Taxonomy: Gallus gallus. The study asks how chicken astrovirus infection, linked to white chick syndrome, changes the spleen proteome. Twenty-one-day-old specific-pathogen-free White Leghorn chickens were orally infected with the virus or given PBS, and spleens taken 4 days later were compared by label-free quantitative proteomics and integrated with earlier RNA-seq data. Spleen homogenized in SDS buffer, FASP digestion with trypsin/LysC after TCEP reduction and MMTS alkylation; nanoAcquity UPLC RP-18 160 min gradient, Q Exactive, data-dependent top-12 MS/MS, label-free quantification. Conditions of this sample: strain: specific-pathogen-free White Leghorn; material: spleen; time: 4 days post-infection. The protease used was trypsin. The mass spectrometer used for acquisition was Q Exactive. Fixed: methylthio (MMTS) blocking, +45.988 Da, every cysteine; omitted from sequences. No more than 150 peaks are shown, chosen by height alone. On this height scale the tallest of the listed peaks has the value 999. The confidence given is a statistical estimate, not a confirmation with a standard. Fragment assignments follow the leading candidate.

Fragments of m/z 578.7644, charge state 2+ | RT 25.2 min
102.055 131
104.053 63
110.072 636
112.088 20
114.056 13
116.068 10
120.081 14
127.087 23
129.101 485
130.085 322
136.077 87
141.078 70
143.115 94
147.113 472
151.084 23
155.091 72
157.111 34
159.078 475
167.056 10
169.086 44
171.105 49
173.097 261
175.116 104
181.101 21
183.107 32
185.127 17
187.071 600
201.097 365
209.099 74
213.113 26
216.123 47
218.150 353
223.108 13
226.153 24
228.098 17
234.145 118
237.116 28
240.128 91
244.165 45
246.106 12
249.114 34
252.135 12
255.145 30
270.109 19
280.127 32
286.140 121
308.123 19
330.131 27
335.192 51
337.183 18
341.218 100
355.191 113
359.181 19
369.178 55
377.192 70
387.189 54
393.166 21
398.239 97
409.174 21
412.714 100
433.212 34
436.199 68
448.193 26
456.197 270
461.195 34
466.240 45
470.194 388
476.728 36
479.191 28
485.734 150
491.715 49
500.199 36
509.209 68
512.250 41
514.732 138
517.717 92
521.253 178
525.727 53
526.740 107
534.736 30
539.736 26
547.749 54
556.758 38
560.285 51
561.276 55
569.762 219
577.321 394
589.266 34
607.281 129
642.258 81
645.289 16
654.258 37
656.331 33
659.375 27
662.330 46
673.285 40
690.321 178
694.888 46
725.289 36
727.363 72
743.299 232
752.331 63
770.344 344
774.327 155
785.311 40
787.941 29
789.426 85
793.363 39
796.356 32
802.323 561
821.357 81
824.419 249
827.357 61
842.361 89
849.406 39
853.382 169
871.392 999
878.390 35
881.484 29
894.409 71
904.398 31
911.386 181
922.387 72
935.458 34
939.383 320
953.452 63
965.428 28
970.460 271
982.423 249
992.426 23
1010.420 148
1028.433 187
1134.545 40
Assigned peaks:
immonium H: 110.072
y1-H2O+: 129.101
y1-NH3+: 130.085
immonium Y: 136.077
y1+: 147.113
a2+: 159.078
b2+: 187.071
y2+: 218.150
b3+: 286.140
b4-H2O+: 369.178
b4+: 387.189
y7++: 436.199
b8++: 470.194
y8-H2O++: 476.728
y8++: 485.734
y9-H2O++: 512.250
y9++: 521.253
prec-H2O++: 569.762
y5-H2O+: 589.266
y5+: 607.281
y6-H2O+: 752.331
y6+: 770.344
a7+: 774.327
b7+: 802.323
y7-H2O+: 853.382
y7+: 871.392
a8+: 911.386
b8+: 939.383
y8+: 970.460
a9+: 982.423
b9+: 1010.420
Proposed sequence: DAVTYTEHAK, carrying a sodium ion in place of a proton (+21.982 Da) at an undetermined site
Estimated probability: 90%
Observed mass: 1155.514 Da